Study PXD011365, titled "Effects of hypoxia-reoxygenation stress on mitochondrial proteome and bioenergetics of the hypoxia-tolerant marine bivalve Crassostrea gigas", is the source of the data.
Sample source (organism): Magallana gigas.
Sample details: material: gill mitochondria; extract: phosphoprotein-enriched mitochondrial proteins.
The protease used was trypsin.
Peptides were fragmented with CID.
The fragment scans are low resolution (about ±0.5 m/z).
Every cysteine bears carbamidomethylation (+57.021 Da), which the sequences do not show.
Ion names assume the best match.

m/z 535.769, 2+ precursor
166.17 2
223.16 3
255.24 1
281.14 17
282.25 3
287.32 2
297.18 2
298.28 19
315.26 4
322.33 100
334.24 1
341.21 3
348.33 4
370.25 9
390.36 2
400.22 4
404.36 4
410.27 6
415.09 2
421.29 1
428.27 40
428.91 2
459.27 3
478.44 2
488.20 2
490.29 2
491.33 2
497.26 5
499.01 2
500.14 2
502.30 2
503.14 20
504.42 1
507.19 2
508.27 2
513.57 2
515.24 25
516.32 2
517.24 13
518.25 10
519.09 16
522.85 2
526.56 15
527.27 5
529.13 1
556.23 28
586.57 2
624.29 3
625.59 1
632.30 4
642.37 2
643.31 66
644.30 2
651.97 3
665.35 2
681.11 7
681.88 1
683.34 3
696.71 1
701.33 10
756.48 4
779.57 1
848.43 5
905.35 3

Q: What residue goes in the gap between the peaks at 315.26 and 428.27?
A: The peaks are 113.01 apart, matching leucine or isoleucine (L/I) with residue mass 113.08.

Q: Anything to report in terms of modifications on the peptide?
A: No modification to report.

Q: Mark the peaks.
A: y(2) +GF 223.16, y(3) +F 370.25, y(4) +W 556.23, y(5) +S 643.31, y(6) +L 756.48, b(4) 315.26, b(5) +L 428.27, b(6) +S 515.24, b(7) +W 701.33, b(8) +F 848.43, b(9) +G 905.35, b(5)-H2O 410.27, b(6)-H2O 497.26, b(7)-H2O 683.34, prec-H2O++ 526.56, b(6) iso1 516.32, y(5) iso1 644.30

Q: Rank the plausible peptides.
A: {"SGGLLSWFGF": "very strong"}

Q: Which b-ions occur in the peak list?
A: b4, b5, b6, b7, b8 and b9.

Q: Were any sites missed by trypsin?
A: The peptide contains none.

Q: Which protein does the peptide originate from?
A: Aldehyde dehydrogenase (A0A8W8N9P1), residues 464 to 473; the same sequence is also encoded elsewhere (other genes: 2).

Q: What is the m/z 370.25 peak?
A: m/z 370.25 is y(3): the last 3 residues (FGF), charge 1+.